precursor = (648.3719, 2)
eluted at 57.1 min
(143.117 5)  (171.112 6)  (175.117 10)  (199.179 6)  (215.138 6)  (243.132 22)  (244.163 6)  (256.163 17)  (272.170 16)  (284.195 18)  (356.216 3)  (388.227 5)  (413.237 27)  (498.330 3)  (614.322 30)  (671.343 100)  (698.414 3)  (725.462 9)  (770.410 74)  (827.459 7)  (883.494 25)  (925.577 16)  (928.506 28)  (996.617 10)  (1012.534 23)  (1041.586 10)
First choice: GLIEIVGPEVGGR
Confidence: 99%
Alternative assignments: nothing close
Mods: none
Theoretical neutral mass: 1294.7245 Da
Share of listed intensity explained: 73%
Bond coverage: 8 of 12
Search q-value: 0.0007
Precursor neutral mass: 1294.729 Da
Explained peaks: {"y(1)": 175.117, "y(4)": 388.227, "y(6)": 614.322, "y(7)": 671.343, "y(8)": 770.410, "y(9)": 883.494, "y(10)": 1012.534, "b(2)": 171.112, "b(3)": 284.195, "b(4)": 413.237, "a(2)": 143.117, "int IE-CO": 215.138, "int IE": 243.132, "int LIE": 356.216}

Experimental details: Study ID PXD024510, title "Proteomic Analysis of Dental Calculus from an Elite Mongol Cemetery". Shotgun palaeoproteomics of ancient human dental calculus from Mongol-era elite individuals in permafrost burials was used to detect dietary proteins, especially milk proteins from yak, horse, cattle and sheep/goat. Calculus from 11 adult individuals was analysed, one run per individual, with no experimental groups. Conditions of this sample: organism: Homo sapiens; material: dental calculus (archaeological); extract: SP3 protein extraction, trypsin digest. Protease used: trypsin.